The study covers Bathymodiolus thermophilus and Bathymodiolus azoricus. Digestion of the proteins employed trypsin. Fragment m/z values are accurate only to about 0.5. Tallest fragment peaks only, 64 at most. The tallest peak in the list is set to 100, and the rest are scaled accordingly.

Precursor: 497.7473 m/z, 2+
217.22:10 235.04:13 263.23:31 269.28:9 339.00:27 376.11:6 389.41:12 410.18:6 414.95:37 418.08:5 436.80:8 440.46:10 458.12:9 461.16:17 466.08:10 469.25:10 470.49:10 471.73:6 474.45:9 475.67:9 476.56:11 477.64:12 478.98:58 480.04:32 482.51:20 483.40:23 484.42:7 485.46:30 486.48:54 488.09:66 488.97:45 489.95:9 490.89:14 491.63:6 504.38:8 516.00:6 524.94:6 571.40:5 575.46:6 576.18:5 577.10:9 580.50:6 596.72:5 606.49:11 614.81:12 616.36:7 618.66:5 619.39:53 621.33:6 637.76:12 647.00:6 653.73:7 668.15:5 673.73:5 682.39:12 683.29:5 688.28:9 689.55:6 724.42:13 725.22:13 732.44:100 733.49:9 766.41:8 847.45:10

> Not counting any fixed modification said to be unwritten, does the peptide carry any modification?
Nope.

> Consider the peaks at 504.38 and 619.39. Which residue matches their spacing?
With a residue mass of 115.03, aspartate (D) matches the gap of 115.01.

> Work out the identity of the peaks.
235.04 [a2] | 263.23 [b2] | 376.11 [b3] | 389.41 [y3] | 504.38 [y4] | 606.49 [b5] | 619.39 [y5] | 732.44 [y6] | 733.49 [y6 iso1] | 847.45 [y7]

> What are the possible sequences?
- FDIDDTLR, probability 98%

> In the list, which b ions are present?
b2, b3 and b5.

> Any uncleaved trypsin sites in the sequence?
Missed cleavages: none.

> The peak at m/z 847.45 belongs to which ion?
Identity of m/z 847.45: y7 - the last 7 residues (DIDDTLR), charge 1+.

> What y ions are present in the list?
y3, y4, y5, y6 and y7.